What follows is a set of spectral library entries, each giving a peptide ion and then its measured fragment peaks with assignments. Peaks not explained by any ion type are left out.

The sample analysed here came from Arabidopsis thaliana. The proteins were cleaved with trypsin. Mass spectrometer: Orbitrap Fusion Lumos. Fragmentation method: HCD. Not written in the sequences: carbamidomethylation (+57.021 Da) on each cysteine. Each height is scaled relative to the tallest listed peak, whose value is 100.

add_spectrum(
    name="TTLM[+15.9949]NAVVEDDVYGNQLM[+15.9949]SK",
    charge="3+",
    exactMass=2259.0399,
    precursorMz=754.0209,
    x=[229.117,234.144,300.130,342.092,344.144,360.103,381.179,430.264,432.189,459.171,463.222,470.216,478.728,494.263,559.249,560.243,577.264,622.321,630.290,631.277,648.301,683.370,719.372,730.346,736.365,747.370,776.361,793.386,828.427,846.438,892.450,938.441,939.427,956.450,975.482,1055.516,1170.543,1187.526,1205.534,1285.572,1286.581,1304.602,1414.619],
    abundance=[9.2,15.1,3.7,11.6,6.0,15.4,20.8,3.6,3.5,24.6,4.1,3.6,17.3,14.6,3.6,4.0,4.5,7.5,8.5,9.5,20.7,4.4,3.8,9.4,16.2,38.0,6.5,90.7,10.3,23.2,25.9,4.0,7.6,100.0,5.1,9.1,6.6,4.2,32.7,4.8,7.7,7.9,3.9],
    ann=["VE internal","y2","GNQ internal","EDD-H2O internal","VED internal","EDD internal","y3","y4-CH4SO","M[+15.9949]NAV internal","VEDD internal","b4","y8-NH3++","y8++","y4","b5-H2O","b5-NH3","b5","y5","b6-H2O","b6-NH3","b6","b7-CH4SO","a7","b7-NH3","y6","b7","y7-NH3","y7","b8-H2O","b8","y8-CH4SO","y8-H2O","y8-NH3","y8","b9","y9","y10","b11-H2O","b11","y11","b12-H2O","b12","y12"]
)
How sure: 99%

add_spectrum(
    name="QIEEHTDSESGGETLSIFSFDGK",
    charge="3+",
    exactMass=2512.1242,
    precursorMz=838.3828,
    x=[187.071,187.144,197.128,204.134,214.155,215.139,242.149,244.092,319.161,331.124,466.229,497.202,526.219,553.261,569.736,598.246,620.268,626.757,635.763,691.278,700.330,741.802,750.807,813.413,835.357,836.343,841.859,853.368,882.435,900.445,923.375,1013.529,1051.431,1052.418,1069.442,1114.576,1138.465,1139.450,1156.473,1196.471,1213.493,1243.618,1253.492,1270.516,1300.639,1357.661,1382.535,1399.557,1444.691,1482.594,1483.588],
    abundance=[4.0,6.3,5.2,11.3,11.1,3.3,4.5,3.5,11.4,4.0,12.7,4.6,4.4,30.4,4.5,3.5,3.2,6.7,3.4,10.0,56.8,17.1,8.4,30.4,3.3,7.4,6.8,3.2,4.2,100.0,5.5,33.7,6.3,13.6,9.4,30.1,4.0,7.4,5.2,6.8,4.3,5.1,7.9,5.4,6.2,6.5,9.2,7.8,5.2,3.4,5.1],
    ann=["GE internal","TL-CO internal","TL-H2O internal","y2","a2","TL internal","b2","GGE internal","y3","ESGG internal","y4","FSFD internal","b9-H2O++","y5","b10-H2O++","b11-H2O++","b5-NH3","b12-H2O++","b12++","b13-H2O++","y6","b14-H2O++","b14++","y7","b7-H2O","b7-NH3","b16-H2O++","b7","y8-H2O","y8","b8-NH3","y9","b9-H2O","b9-NH3","b9","y10","b10-H2O","b10-NH3","b10","b11-NH3","b11","y11","b12-NH3","b12","y12","y13","b13-NH3","b13","y14","b14-H2O","b14-NH3"]
)
How sure: 99%